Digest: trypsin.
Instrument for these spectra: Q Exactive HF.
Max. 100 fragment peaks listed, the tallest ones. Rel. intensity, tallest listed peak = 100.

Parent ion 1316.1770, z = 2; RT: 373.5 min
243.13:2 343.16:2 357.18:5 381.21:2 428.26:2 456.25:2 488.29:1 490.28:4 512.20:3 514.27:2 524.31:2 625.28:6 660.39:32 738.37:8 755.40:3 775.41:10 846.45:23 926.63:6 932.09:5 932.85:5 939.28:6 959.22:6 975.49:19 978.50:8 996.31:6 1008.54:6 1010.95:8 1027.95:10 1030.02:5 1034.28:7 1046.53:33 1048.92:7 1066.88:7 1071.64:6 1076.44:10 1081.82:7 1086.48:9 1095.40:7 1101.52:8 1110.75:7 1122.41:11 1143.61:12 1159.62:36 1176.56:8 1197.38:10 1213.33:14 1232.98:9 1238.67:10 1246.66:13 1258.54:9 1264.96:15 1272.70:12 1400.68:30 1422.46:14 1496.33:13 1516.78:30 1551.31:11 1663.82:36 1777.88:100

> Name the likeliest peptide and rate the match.
IENVEGLVNFDEILAEADGIMIAR
Confidence: 99%
Lower-ranked matches: n/a

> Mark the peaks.
y4	490.28
y6	660.39
y7	775.41
y8	846.45
y9	975.49
y10	1046.53
y11	1159.62
y12	1272.70
y14	1516.78
y16	1777.88
b2	243.13
b3	357.18
b4	456.25
b7	755.40
b6-NH3	625.28
b7-NH3	738.37
internal ENV	343.16

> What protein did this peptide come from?
Pyruvate kinase (BN1205_077720, A0A0F7UWM4, Toxoplasma gondii), residues 276 to 299.

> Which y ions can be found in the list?
y4, y6, y7, y8, y9, y10, y11, y12, y14 and y16.